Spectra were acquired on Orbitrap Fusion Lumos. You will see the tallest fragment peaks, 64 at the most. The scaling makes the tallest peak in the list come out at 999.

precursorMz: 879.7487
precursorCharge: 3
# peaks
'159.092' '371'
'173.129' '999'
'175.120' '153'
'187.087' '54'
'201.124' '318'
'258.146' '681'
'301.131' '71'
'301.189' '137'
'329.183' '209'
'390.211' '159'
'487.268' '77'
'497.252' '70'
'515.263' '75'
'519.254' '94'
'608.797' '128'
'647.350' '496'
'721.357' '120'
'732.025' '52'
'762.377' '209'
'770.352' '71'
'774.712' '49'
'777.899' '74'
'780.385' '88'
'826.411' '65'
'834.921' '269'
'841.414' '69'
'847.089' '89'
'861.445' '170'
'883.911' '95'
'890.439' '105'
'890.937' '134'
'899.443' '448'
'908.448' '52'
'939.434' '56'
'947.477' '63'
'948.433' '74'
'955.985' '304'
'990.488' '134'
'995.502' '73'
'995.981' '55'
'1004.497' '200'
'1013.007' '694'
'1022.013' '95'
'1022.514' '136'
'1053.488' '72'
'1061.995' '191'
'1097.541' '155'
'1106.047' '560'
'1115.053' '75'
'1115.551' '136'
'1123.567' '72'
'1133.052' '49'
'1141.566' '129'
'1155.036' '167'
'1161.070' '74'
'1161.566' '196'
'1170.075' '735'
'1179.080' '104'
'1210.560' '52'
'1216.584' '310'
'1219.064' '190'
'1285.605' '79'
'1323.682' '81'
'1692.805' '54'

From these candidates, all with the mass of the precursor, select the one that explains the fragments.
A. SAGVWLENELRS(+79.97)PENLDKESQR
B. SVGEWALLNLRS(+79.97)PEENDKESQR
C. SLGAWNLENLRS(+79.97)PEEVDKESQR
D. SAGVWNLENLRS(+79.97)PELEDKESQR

C. For the b and y ions, the match counts are 8 for A, 8 for B, 19 for C and 8 for D.

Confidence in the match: almost certain
Ions assigned: [(159.092, "immonium W"), (173.129, "a2"), (175.120, "y1"), (201.124, "b2"), (258.146, "b3"), (301.131, "internal WN"), (301.189, "a4"), (329.183, "b4"), (390.211, "y3"), (487.268, "a5"), (497.252, "b5-H2O"), (515.263, "b5"), (519.254, "y4"), (608.797, "y10^2"), (647.350, "y5"), (721.357, "y12-H3PO4^2"), (762.377, "y6"), (770.352, "y12^2"), (777.899, "y13-H3PO4^2"), (834.921, "y14-H3PO4^2"), (847.089, "prec-H3PO4^3"), (861.445, "y7"), (883.911, "y14^2"), (899.443, "y15-H3PO4^2"), (939.434, "y15-H2O^2"), (948.433, "y15^2"), (955.985, "y16-H3PO4^2"), (990.488, "y8"), (1013.007, "y17-H3PO4^2"), (1053.488, "y17-NH3^2"), (1061.995, "y17^2"), (1106.047, "y18-H3PO4^2"), (1141.566, "y19-H3PO4^2"), (1155.036, "y18^2"), (1170.075, "y20-H3PO4^2"), (1210.560, "y20-NH3^2"), (1216.584, "y10"), (1219.064, "y20^2"), (1285.605, "y11-H3PO4"), (1323.682, "b12-H3PO4")]